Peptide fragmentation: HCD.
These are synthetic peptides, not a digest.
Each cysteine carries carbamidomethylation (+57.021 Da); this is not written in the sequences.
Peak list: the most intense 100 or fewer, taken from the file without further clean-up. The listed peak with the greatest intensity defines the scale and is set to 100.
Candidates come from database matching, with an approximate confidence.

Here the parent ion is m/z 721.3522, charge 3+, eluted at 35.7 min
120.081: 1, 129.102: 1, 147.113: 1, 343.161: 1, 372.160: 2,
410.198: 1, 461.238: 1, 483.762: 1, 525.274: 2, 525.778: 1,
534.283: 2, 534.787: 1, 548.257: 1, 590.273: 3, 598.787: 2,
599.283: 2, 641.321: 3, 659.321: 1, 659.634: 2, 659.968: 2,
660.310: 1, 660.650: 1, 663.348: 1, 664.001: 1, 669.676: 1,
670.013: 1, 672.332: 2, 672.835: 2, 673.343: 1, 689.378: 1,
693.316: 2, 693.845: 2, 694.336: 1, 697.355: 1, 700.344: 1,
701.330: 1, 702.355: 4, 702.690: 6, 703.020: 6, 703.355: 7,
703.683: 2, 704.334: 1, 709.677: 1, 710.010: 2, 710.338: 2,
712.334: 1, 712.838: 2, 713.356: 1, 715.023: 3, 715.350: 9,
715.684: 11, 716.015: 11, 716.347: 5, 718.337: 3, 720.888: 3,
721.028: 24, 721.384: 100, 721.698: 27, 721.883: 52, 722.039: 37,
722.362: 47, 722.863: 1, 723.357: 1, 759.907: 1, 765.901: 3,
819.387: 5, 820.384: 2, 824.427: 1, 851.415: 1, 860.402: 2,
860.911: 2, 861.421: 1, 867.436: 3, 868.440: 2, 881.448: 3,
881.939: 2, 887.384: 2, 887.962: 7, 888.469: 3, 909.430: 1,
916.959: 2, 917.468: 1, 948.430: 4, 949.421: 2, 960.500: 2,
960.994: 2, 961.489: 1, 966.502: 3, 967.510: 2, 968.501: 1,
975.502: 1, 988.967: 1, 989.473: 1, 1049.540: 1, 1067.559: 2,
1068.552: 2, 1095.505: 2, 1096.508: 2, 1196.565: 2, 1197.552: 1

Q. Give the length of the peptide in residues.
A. Its length is 20 residues.

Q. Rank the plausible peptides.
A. AGVSKGYGFVTFETQEDAQK (confident)

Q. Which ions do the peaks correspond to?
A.
ion	m/z
F immonium	120.081
y1-18	129.102
y1	147.113
y7^2+	410.198
y4	461.238
b10^2+	483.762
b11-18^2+	525.274
b11-18^2+ isotope	525.778
b11^2+	534.283
b11^2+ isotope	534.787
y9^2+	548.257
y5	590.273
y10^2+	598.787
y10^2+ isotope	599.283
b7	663.348
b13^2+	672.332
b13^2+ isotope	672.835
b8-18	702.355
y12-18^2+	712.838
prec-18^3+	715.350
prec-18^3+ isotope	715.684
prec-18^3+ 2nd isotope	716.015
prec-18^3+ 3rd isotope	716.347
y6	718.337
y7	819.387
y7 isotope	820.384
b16^2+	851.415
y15^2+	860.402
y15^2+ isotope	860.911
y15^2+ 2nd isotope	861.421
b9	867.436
b9 isotope	868.440
y8	948.430
b10	966.502
b10 isotope	967.510
b11-18	1049.540
b11	1067.559
y9	1095.505
y9 isotope	1096.508
y10	1196.565

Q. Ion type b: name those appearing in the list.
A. b7, b9, b10, b11, b13 and b16.

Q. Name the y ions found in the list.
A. y1, y4, y5, y6, y7, y8, y9, y10 and y15.

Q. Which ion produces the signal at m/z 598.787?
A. What appears at m/z 598.787 is y10^2+, namely the last 10 residues (TFETQEDAQK), charge 2+.

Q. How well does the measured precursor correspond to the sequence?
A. Error +0.9 ppm vs. calculated m/z 721.3515.